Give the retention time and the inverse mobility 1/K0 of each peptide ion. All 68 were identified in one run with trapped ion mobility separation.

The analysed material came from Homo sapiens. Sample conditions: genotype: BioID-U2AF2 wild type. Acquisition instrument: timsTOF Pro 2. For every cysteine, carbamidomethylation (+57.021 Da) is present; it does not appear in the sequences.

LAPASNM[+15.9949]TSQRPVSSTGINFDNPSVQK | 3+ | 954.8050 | 55.8 min | 1.026
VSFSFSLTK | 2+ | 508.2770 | 69.5 min | 0.861
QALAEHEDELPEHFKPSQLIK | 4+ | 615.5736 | 60.0 min | 0.919
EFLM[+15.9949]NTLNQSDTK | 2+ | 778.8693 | 54.2 min | 1.072
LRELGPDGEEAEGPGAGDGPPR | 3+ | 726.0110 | 45.4 min | 0.912
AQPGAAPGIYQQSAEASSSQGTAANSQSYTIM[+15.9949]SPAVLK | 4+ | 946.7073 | 70.2 min | 1.152
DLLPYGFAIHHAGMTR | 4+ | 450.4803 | 68.6 min | 0.831
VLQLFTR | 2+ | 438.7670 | 60.5 min | 0.821
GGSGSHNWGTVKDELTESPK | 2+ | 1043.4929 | 45.5 min | 1.246
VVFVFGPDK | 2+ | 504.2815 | 66.4 min | 0.862
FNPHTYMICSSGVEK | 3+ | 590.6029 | 53.3 min | 0.855
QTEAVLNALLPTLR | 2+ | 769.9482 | 88.6 min | 1.025
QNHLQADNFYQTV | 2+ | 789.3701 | 58.7 min | 1.058
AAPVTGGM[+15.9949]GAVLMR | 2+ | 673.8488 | 50.7 min | 0.990
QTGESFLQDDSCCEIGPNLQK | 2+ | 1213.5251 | 67.7 min | 1.276
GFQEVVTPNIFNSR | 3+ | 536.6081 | 77.1 min | 0.881
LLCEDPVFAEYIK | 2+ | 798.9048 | 83.0 min | 1.070
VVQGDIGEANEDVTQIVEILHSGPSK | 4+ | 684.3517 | 89.9 min | 0.926
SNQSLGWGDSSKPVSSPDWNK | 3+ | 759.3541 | 57.3 min | 0.930
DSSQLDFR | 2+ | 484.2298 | 45.3 min | 0.835
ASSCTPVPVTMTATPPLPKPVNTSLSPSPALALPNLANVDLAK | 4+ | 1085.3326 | 99.2 min | 1.116
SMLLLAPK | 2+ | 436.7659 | 61.0 min | 0.820
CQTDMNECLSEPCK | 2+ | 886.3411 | 42.1 min | 1.093
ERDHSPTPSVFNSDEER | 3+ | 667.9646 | 36.9 min | 0.884
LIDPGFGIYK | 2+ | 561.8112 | 70.9 min | 0.924
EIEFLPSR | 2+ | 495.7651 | 61.0 min | 0.860
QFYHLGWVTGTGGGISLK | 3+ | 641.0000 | 77.2 min | 0.882
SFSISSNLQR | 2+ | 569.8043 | 73.9 min | 0.945
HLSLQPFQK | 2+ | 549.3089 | 47.5 min | 0.905
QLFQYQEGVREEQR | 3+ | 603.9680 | 47.2 min | 0.925
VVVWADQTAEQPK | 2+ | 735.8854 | 52.5 min | 1.065
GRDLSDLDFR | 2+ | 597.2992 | 52.0 min | 0.961
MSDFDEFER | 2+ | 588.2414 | 69.2 min | 0.905
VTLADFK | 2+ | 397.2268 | 54.1 min | 0.758
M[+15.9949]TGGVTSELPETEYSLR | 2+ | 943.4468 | 65.0 min | 1.136
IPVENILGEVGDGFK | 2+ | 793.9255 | 88.3 min | 1.067
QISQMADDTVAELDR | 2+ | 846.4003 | 65.7 min | 1.086
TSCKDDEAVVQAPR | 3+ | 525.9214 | 31.0 min | 0.860
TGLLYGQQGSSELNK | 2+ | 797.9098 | 52.2 min | 1.082
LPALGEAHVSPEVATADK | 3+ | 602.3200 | 57.4 min | 0.893
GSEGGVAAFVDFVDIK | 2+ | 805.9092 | 92.3 min | 1.063
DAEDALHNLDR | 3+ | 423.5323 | 48.4 min | 0.786
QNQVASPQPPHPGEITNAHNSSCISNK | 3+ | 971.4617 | 41.7 min | 1.091
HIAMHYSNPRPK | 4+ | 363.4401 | 14.5 min | 0.737
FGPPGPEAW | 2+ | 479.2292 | 74.1 min | 0.787
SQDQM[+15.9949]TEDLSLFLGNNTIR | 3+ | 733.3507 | 83.3 min | 1.011
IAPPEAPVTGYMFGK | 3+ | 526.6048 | 74.6 min | 0.882
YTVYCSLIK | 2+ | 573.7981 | 59.7 min | 0.928
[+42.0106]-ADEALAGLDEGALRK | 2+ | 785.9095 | 72.0 min | 1.112
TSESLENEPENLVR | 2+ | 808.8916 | 56.5 min | 1.045
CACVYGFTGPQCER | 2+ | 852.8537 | 53.8 min | 1.073
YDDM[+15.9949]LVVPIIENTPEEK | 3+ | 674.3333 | 80.8 min | 0.980
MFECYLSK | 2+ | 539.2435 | 56.9 min | 0.884
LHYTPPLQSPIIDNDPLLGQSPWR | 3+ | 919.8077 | 91.4 min | 0.995
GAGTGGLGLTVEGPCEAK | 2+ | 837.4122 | 58.6 min | 1.076
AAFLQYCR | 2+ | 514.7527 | 50.2 min | 0.884
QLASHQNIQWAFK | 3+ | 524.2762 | 56.3 min | 0.860
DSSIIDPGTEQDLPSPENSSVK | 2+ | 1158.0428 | 68.3 min | 1.250
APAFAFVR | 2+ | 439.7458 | 59.6 min | 0.811
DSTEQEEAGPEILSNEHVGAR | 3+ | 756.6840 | 56.2 min | 1.002
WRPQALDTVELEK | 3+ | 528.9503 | 60.6 min | 0.849
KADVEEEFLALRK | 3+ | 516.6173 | 57.3 min | 0.843
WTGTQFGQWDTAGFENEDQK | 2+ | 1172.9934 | 75.9 min | 1.258
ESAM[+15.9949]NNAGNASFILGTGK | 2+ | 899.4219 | 57.9 min | 1.117
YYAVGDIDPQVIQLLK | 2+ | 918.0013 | 93.5 min | 1.156
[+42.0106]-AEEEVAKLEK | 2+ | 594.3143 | 54.4 min | 0.962
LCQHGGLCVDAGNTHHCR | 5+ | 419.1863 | 20.9 min | 0.760
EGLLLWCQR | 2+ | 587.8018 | 72.9 min | 0.913